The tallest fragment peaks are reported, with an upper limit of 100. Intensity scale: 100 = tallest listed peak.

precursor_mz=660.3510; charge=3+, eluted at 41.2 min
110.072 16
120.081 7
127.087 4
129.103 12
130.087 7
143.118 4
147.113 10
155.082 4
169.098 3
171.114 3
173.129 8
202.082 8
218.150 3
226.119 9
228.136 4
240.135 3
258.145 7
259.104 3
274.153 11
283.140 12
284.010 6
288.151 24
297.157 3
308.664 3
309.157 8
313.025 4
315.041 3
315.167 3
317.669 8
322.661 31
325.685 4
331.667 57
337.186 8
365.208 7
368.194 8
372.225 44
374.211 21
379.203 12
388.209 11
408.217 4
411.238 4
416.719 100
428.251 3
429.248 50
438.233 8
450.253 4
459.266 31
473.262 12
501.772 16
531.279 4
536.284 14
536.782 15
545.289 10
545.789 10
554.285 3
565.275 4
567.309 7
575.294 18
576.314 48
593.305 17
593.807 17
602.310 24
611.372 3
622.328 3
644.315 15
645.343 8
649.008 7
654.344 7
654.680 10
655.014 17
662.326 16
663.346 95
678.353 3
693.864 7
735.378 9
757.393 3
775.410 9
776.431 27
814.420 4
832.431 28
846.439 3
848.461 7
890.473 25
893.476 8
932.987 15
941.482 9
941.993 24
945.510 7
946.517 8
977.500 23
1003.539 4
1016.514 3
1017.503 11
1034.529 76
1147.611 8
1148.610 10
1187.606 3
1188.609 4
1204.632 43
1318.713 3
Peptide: PPAATHSLGLGSNLSFGPGAK
How sure: 99%
PTMs: none
Elemental formula: C88H139N25O27
Theoretical neutral mass: 1978.0272 Da
Precursor mass error: +2.0 ppm
Backbone bonds with an ion: 16 of 20
Neutral mass: 1978.031 Da
Residues whose order the peaks leave open: P1-A4, P18-G19
Annotated peaks: 416.719 is b9++; 663.346 is y7; 1034.529 is y11; 331.667 is b7++; 429.248 is y5; 576.314 is y6; 372.225 is y4; 1204.632 is y13; 322.661 is b7-H2O++; 832.431 is b9; 776.431 is y8; 890.473 is y9; 602.310 is b13++; 288.151 is b6++; 977.500 is y10; 575.294 is b6; 655.014 is precursor-NH3+++ iso1; 593.807 is b13-H2O++ iso1; 593.305 is b13-H2O++; 501.772 is b11++; 662.326 is b7; 110.072 is Imm-H; 644.315 is b7-H2O; 536.782 is b12-H2O++ iso1; 932.987 is y20-NH3++; 536.284 is b12-H2O++; 129.103 is y1-H2O; 473.262 is b10++; 379.203 is b8-H2O++; 283.140 is internal GPGA; 388.209 is b8++; 1017.503 is y11-NH3; 1148.610 is y12 iso1; 147.113 is y1; 654.680 is precursor-NH3+++; 545.789 is b12++ iso1; 545.289 is b12++; 775.410 is b8; 226.119 is internal PGA; 1147.611 is y12; 438.233 is b5; 337.186 is b4; 202.082 is internal SN; 946.517 is b10 iso1; 945.510 is b10; 120.081 is Imm-F; 258.145 is y3-NH3; 654.344 is precursor-H2O+++; 130.087 is y1-NH3; 814.420 is b9-H2O; 143.118 is internal LG-CO; 565.275 is internal PAATHS; 155.082 is internal GP; 1188.609 is y13-NH3 iso1; 228.136 is internal NL; 127.087 is internal GP-CO; 169.098 is internal PA; 171.114 is internal LG; 1187.606 is y13-NH3; 1016.514 is y11-H2O; 259.104 is internal GSN; 218.150 is y2; 297.157 is internal SNL-H2O; 315.167 is internal SNL; 757.393 is b8-H2O; 240.135 is internal PAA

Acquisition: Species: Homo sapiens. Fragmentation | HCD.